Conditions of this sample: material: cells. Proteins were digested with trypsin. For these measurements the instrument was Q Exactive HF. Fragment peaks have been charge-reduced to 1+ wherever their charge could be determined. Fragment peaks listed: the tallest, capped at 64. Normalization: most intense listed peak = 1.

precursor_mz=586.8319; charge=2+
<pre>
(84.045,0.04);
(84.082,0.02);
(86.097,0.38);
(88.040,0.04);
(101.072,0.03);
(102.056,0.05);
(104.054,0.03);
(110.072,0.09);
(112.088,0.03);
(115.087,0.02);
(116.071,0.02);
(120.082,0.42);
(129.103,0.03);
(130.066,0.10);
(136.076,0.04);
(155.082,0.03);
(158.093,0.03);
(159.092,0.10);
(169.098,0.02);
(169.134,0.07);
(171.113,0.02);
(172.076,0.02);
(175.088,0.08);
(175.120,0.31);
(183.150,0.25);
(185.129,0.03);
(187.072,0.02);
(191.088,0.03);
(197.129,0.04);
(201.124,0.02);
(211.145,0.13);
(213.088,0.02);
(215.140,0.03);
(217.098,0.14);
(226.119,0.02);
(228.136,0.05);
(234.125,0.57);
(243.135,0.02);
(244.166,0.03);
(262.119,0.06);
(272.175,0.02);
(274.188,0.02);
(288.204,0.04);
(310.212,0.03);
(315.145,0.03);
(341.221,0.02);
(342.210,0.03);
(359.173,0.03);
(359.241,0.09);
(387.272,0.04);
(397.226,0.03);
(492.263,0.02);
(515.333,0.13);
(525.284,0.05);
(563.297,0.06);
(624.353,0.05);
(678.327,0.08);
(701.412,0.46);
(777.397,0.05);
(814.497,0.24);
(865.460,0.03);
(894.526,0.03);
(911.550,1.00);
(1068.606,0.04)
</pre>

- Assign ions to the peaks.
  175.12 y1 +R
288.20 y2 +I
387.27 y3 +V
515.33 y4 +Q
701.41 y5 +W
814.50 y6 +L
911.55 y7 +P
262.12 b2 +NF
359.17 b3 +P
158.09 y1-NH3
894.53 y7-NH3
234.13 a2
183.15 internal PL-CO
211.15 internal PL
228.14 internal QV
315.15 internal WQ
341.22 internal QVI
397.23 internal PLW
525.28 internal PLWQ
624.35 internal PLWQV
84.05 Imm-Q-NH3
86.10 Imm-L/I
101.07 Imm-Q
112.09 Imm-R-NH3
120.08 Imm-F
159.09 Imm-W

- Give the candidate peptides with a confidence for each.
  NFPLWQVIR - 99%

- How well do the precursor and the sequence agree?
  Error -0.8 ppm vs. calculated m/z 586.8324.

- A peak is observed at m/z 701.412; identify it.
  mz=701.412; ion=y5; description=the last 5 residues (WQVIR), charge 1+

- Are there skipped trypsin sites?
  None.

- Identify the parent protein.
  Succinate-semialdehyde dehydrogenase (NADP(+)) 1 (gabD1, A0ABY3YVQ3), residues 137 to 145.